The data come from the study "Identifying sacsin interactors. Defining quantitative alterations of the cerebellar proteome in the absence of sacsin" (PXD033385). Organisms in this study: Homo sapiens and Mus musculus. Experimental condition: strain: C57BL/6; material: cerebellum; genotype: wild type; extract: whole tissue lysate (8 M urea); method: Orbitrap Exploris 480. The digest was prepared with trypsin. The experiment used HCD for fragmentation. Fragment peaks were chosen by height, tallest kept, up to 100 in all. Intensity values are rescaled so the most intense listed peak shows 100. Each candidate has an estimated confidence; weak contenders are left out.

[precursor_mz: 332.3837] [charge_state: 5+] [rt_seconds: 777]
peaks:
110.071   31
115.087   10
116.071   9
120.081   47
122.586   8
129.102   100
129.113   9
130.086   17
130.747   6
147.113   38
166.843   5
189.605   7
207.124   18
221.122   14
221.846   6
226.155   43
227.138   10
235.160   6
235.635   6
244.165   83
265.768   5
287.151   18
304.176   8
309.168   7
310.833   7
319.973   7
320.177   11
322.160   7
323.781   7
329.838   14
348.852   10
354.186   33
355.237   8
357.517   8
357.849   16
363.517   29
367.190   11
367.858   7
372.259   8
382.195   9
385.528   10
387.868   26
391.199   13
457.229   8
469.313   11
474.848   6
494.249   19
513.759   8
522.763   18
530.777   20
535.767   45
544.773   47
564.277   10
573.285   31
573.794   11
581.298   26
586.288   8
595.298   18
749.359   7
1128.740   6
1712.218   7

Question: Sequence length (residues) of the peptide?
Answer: Residue count: 14.

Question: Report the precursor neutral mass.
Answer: Taking the proton mass 1.00728 off the m/z and then multiplying by 5 gives 1656.882 Da.

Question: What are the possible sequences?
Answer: FRHGFREGTTPKPK
ID confidence: 99%

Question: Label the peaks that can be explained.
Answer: 147.113 (y1), 244.165 (y2), 122.586 (y2(2+)), 372.259 (y3), 469.313 (y4), 235.160 (y4(2+)), 304.176 (b2), 221.122 (b3(2+)), 494.249 (b8(2+)), 329.838 (b8(3+)), 544.773 (b9(2+)), 363.517 (b9(3+)), 595.298 (b10(2+)), 129.102 (y1-H2O), 130.086 (y1-NH3), 226.155 (y2-H2O), 227.138 (y2-NH3), 355.237 (y3-NH3), 287.151 (b2-NH3), 457.229 (b7-NH3(2+)), 535.767 (b9-H2O(2+)), 586.288 (b10-H2O(2+)), 110.071 (immonium H), 120.081 (immonium F), 129.113 (immonium R)

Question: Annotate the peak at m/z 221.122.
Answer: m/z 221.122 is due to b3(2+), that is, the first 3 residues (FRH), charge 2+.

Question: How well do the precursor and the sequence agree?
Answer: The theoretical value, m/z 332.3842, yields a relative error of -1.6 ppm.

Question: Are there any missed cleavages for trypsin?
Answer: Missed cleavages: 2; C-terminal to R2 and R6.